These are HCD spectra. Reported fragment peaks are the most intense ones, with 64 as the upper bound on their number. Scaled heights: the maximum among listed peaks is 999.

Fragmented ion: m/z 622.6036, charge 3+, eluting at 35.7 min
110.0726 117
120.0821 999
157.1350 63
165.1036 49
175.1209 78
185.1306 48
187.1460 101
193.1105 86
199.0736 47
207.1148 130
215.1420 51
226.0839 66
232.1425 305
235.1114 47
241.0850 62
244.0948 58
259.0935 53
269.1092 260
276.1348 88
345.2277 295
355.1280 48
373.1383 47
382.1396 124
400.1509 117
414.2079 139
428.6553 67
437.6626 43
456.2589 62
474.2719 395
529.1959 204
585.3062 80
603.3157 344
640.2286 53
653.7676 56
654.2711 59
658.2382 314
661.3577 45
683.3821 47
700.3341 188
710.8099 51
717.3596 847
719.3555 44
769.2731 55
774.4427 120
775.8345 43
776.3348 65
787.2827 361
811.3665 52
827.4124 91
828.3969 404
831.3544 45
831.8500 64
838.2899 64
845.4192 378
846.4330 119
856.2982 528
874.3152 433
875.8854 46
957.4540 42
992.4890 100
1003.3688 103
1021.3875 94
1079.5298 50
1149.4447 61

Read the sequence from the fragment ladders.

Precursor record: m/z 622.6036 | charge 3+ | neutral mass 1864.789 Da.

Take water plus a proton (19.018) as the start and read the y series from the C-terminus:
y1 175.1209: +156.1031 = R
y2 232.1425: +57.0216 = G
y3 345.2277: +113.0852 = L/I
y4 474.2719: +129.0442 = E
y5 603.3157: +129.0438 = E
y6 717.3596: +114.0439 = N
y7 845.4192: +128.0596 = Q
y8 992.4890: +147.0698 = F
y9 1079.5298: +87.0408 = S
How far from the last y ion to MH+? 786.27 = a gap of unknown composition

The b-ion series, read from the N-terminus, with a start of 1.007 (one proton):
b2 269.1092: +268.1019 = perhaps H + M (order unknown)
b3 400.1509: +131.0417 = M
b4 529.1959: +129.0450 = E
b5 658.2382: +129.0423 = E
b6 787.2827: +129.0445 = E
b7 874.3152: +87.0325 = S
b8 1021.3875: +147.0723 = F
b9 1149.4447: +128.0572 = Q

Reading, N- to C-terminus: [268.1019 Da]MEEESFQNEELGR (unresolved stretches are given as masses). Each L may be isoleucine.

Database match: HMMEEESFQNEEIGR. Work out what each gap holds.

The gap of 268.1019 is HM, calculated 268.099.
Total: 1864.772 Da calculated, 1864.789 Da from the precursor.

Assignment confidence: 99%
Fragment annotation: 110.0726 is immonium H; 120.0821 is immonium F; 175.1209 is y1+; 207.1148 is internal SF-CO; 226.0839 is internal NE-H2O; 232.1425 is y2+; 235.1114 is internal SF; 241.0850 is internal EE-H2O; 244.0948 is internal NE; 259.0935 is internal EE; 269.1092 is b2+; 276.1348 is internal FQ; 345.2277 is y3+; 355.1280 is internal NEE-H2O; 373.1383 is internal NEE; 382.1396 is b3-H2O+; 400.1509 is b3+; 414.2079 is y7-H2O++; 428.6553 is b7-H2O++; 437.6626 is b7++; 456.2589 is y4-H2O+; 474.2719 is y4+; 529.1959 is b4+; 585.3062 is y5-H2O+; 603.3157 is y5+; 640.2286 is b5-H2O+; 658.2382 is b5+; 700.3341 is y6-NH3+; 717.3596 is y6+; 769.2731 is b6-H2O+; 787.2827 is b6+; 827.4124 is y7-H2O+; 828.3969 is y7-NH3+; 845.4192 is y7+; 856.2982 is b7-H2O+; 874.3152 is b7+; 992.4890 is y8+; 1003.3688 is b8-H2O+; 1021.3875 is b8+; 1079.5298 is y9+; 1149.4447 is b9+